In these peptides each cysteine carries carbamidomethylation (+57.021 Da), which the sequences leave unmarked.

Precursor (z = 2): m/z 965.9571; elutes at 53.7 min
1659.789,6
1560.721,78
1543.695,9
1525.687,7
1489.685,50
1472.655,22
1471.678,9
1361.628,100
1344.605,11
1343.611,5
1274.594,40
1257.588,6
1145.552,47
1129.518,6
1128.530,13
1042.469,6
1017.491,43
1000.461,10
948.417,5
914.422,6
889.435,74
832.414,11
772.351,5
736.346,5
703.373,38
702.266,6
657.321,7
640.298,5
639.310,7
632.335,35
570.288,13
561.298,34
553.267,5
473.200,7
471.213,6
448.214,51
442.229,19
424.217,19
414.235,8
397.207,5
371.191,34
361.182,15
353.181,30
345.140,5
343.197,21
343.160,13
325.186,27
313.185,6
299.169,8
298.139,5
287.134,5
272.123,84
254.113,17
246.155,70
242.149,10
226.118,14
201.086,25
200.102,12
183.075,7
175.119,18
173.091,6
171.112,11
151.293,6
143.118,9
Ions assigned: 175.119 y(1) +R; 246.155 y(2) +A; 361.182 y(3) +D; 448.214 y(4) +S; 561.298 y(5) +L; 632.335 y(6) +A; 703.373 y(7) +A; 832.414 y(8) +E; 889.435 y(9) +G; 1017.491 y(10) +Q; 1145.552 y(11) +Q; 1274.594 y(12) +E; 1361.628 y(13) +S; 1489.685 y(14) +Q; 1560.721 y(15) +A; 1659.789 y(16) +V; 201.086 b(2) +EA; 272.123 b(3) +A; 371.191 b(4) +V; 442.229 b(5) +A; 570.288 b(6) +Q; 657.321 b(7) +S; 914.422 b(9) +EQ; 1042.469 b(10) +Q; 1000.461 y(10)-NH3; 1128.530 y(11)-NH3; 1343.611 y(13)-H2O; 1344.605 y(13)-NH3; 1471.678 y(14)-H2O; 1472.655 y(14)-NH3; 736.346 y(14)-H2O^2; 1543.695 y(15)-NH3; 772.351 y(15)-NH3^2; 183.075 b(2)-H2O; 254.113 b(3)-H2O; 353.181 b(4)-H2O; 424.217 b(5)-H2O; 639.310 b(7)-H2O; 640.298 b(7)-NH3; 173.091 a(2); 343.197 a(4); 414.235 a(5); 143.118 int AV-CO; 171.112 int AV; 200.102 int AQ; 242.149 int AAV; 287.134 int AQS; 299.169 int VAQ; 313.185 int AAVA; 345.140 int QSE; 473.200 int QSEQ
Proposed peptide: EAAVAQSEQQGEAALSDAR 0.99
Molecular formula: C77H127N25O33
Calculated mass: 1929.9028 Da
Bond coverage: 17 of 18
Observed mass: 1929.900 Da
Cleavage: one end was not made by the enzyme

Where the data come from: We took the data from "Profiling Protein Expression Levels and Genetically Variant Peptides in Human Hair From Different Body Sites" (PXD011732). Taxonomy: Homo sapiens. The protease used was trypsin. MS instrument: Q Exactive | fragmentation: HCD.